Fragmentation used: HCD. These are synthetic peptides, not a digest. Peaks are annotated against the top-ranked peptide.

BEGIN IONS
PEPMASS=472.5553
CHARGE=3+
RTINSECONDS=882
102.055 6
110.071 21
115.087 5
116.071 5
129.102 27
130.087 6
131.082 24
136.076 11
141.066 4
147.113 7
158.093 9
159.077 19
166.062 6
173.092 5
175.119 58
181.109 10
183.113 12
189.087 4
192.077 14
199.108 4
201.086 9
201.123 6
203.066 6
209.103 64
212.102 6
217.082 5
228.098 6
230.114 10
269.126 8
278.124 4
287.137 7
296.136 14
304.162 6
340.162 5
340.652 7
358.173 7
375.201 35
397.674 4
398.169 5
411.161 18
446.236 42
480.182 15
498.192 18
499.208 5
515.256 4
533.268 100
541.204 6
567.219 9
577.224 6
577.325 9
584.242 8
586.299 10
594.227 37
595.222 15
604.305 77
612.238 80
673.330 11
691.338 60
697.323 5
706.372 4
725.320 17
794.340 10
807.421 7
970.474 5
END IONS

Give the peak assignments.
y(1) +R = 175.119; y(2) +E = 304.162; y(3) +A = 375.201; y(4) +A = 446.236; y(5) +S = 533.268; y(6) +A = 604.305; y(7) +S = 691.338; b(2) +AH = 209.103; b(3) +S = 296.136; b(4) +D = 411.161; b(5) +S = 498.192; b(6) +N = 612.238; b(7) +L = 725.320; y(1)-NH3 = 158.093; y(2)-NH3 = 287.137; y(3)-NH3 = 358.173; y(5)-H2O = 515.256; y(6)-H2O = 586.299; y(7)-H2O = 673.330; b(3)-H2O = 278.124; b(5)-H2O = 480.182; b(6)-H2O = 594.227; b(8)-H2O = 794.340; b(8)-H2O 2+ = 397.674; b(8)-NH3 2+ = 398.169; a(2) = 181.109; a(6) = 584.242; a(7) = 697.323; int(SA-CO) = 131.082; int(SA-H2O) = 141.066; int(SA) = 159.077; int(AE-CO) = 173.092; int(LS-H2O) = 183.113; int(AE) = 201.086; int(LS) = 201.123; int(SD) = 203.066; int(ASA-H2O) = 212.102; int(ASA) = 230.114; E immonium = 102.055; H immonium = 110.071

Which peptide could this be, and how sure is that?
  AHSDSNLSASAAER, probability 0.99

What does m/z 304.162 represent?
m/z: 304.162 | Ion: y(2) | Description: the last 2 residues (ER), charge 1+

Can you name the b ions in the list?
b2, b3, b4, b5, b6 and b7.